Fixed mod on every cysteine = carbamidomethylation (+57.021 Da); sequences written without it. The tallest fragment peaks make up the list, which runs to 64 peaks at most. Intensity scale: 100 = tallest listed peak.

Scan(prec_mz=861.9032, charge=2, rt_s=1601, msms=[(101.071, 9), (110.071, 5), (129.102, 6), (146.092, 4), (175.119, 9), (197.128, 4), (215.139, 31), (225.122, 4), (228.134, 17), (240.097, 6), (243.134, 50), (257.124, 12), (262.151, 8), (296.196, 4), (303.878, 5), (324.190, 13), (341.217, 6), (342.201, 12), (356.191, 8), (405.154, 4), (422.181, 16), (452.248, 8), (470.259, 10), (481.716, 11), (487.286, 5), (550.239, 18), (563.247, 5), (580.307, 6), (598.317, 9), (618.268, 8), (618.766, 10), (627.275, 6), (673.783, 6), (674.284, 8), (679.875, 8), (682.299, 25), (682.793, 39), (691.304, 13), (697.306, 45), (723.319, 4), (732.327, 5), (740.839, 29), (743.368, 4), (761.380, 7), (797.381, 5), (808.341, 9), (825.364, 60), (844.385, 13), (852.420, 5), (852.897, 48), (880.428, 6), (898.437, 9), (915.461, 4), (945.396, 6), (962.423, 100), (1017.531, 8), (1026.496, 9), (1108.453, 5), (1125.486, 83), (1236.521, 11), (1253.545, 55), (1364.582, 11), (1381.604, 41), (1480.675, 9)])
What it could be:
- ELVQQYHQFQCSR (99%)
Mods: only the fixed ones
Elemental formula: C74H111N23O23S
Precursor mass error: -1.5 ppm
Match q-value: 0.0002
From protein: BRISC and BRCA1-A complex member 2 (BABAM2, Q9NXR7)
Species: Homo sapiens
Observed mass: 1721.792 Da
Ions assigned: {"imm. Q": 101.071, "imm. H": 110.071, "y(1)": 175.119, "a(2)": 215.139, "b(2)-H2O": 225.122, "internal VQ": 228.134, "b(2)": 243.134, "internal QQ": 257.124, "y(2)": 262.151, "b(3)-H2O": 324.190, "internal LVQ": 341.217, "b(3)": 342.201, "internal VQQ": 356.191, "y(3)-NH3": 405.154, "y(3)": 422.181, "b(4)-H2O": 452.248, "b(4)": 470.259, "y(7)++": 481.716, "y(4)": 550.239, "y(8)++": 563.247, "b(5)-H2O": 580.307, "b(5)": 598.317, "y(9)-H2O++": 618.268, "y(9)-NH3++": 618.766, "y(9)++": 627.275, "y(10)-H2O++": 682.299, "y(10)-NH3++": 682.793, "y(10)++": 691.304, "y(5)": 697.306, "y(11)-NH3++": 732.327, "y(11)++": 740.839, "b(6)-H2O": 743.368, "b(6)": 761.380, "y(12)++": 797.381, "y(6)-NH3": 808.341, "y(6)": 825.364, "parent-H2O++": 852.897, "b(7)-H2O": 880.428, "b(7)": 898.437, "y(7)-NH3": 945.396, "y(7)": 962.423, "b(8)": 1026.496, "y(8)-NH3": 1108.453, "y(8)": 1125.486, "y(9)-NH3": 1236.521, "y(9)": 1253.545, "y(10)-NH3": 1364.582, "y(10)": 1381.604, "y(11)": 1480.675}

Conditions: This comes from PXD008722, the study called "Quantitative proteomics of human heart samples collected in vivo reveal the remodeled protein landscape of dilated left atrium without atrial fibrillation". The biological material was derived from Homo sapiens. The protein sample was treated with trypsin for digestion. Tandem mass spectra were obtained on Q Exactive by means of HCD fragmentation.